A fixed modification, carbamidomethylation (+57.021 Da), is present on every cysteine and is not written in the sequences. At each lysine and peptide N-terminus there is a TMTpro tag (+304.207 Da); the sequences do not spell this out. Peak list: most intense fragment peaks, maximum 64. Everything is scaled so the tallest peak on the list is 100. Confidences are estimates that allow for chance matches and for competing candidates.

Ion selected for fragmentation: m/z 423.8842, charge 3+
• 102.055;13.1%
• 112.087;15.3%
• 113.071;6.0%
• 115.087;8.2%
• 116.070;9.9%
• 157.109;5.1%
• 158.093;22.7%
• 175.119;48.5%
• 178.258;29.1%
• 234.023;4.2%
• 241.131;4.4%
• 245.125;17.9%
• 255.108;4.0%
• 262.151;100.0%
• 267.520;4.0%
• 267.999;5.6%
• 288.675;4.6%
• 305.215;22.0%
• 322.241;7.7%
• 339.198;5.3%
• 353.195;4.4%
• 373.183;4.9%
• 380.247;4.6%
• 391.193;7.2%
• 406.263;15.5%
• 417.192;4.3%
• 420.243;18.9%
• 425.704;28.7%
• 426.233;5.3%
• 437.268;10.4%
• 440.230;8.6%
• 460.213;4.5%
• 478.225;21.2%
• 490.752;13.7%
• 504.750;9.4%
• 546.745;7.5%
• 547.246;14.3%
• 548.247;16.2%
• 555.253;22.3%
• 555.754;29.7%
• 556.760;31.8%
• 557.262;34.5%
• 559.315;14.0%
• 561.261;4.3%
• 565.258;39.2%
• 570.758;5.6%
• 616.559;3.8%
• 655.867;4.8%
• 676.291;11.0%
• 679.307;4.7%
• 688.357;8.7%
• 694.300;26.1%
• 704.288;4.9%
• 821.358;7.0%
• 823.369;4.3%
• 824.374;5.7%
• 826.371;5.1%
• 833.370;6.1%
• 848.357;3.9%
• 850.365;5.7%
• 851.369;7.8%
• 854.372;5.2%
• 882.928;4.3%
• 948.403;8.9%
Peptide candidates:
  DRESSESR [99%]
Mods: only the fixed ones
Formula: C43[13C]7H85N15[15N]2O21
Monoisotopic mass: 1268.6281 Da
Precursor mass error: +2.1 ppm
Bond coverage: 7 of 7
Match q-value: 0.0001
Source protein: Nestin (Nes, Q6P5H2)
Species: Mus musculus
Neutral mass: 1268.631 Da
Stretches of unproven order: none
Labelled peaks:
• 102.055;13.1% imm. E
• 112.087;15.3% imm. R-NH3
• 113.071;6.0% n/a
• 115.087;8.2% n/a
• 116.070;9.9% n/a
• 157.109;5.1% y_1-H2O+
• 158.093;22.7% y_1-NH3+
• 175.119;48.5% y_1+
• 178.258;29.1% n/a
• 234.023;4.2% n/a
• 241.131;4.4% n/a
• 245.125;17.9% y_2-NH3+
• 255.108;4.0% n/a
• 262.151;100.0% y_2+
• 267.520;4.0% n/a
• 267.999;5.6% n/a
• 288.675;4.6% b_2++
• 305.215;22.0% intact tag
• 322.241;7.7% n/a
• 339.198;5.3% n/a
• 353.195;4.4% b_3++
• 373.183;4.9% y_3-H2O+
• 380.247;4.6% n/a
• 391.193;7.2% y_3+
• 406.263;15.5% n/a
• 417.192;4.3% y_7-NH3++
• 420.243;18.9% b_1+
• 425.704;28.7% y_7++
• 426.233;5.3% n/a
• 437.268;10.4% n/a
• 440.230;8.6% b_5++
• 460.213;4.5% y_4-H2O+
• 478.225;21.2% y_4+
• 490.752;13.7% n/a
• 504.750;9.4% b_6++
• 546.745;7.5% n/a
• 547.246;14.3% y_5-H2O+
• 548.247;16.2% n/a
• 555.253;22.3% n/a
• 555.754;29.7% n/a
• 556.760;31.8% n/a
• 557.262;34.5% n/a
• 559.315;14.0% b_2-NH3+
• 561.261;4.3% n/a
• 565.258;39.2% y_5+
• 570.758;5.6% n/a
• 616.559;3.8% n/a
• 655.867;4.8% n/a
• 676.291;11.0% y_6-H2O+
• 679.307;4.7% n/a
• 688.357;8.7% b_3-NH3+
• 694.300;26.1% y_6+
• 704.288;4.9% n/a
• 821.358;7.0% n/a
• 823.369;4.3% n/a
• 824.374;5.7% n/a
• 826.371;5.1% n/a
• 833.370;6.1% y_7-NH3+
• 848.357;3.9% n/a
• 850.365;5.7% n/a
• 851.369;7.8% n/a
• 854.372;5.2% n/a
• 882.928;4.3% n/a
• 948.403;8.9% n/a

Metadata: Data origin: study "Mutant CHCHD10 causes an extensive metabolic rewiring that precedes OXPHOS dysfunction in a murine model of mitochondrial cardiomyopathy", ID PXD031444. Species of origin: Mus musculus. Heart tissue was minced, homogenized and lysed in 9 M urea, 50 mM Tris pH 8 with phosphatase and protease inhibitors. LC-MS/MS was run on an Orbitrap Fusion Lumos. Enzymatic digestion was performed using trypsin. Instrument: Orbitrap Fusion Lumos; fragmentation: HCD.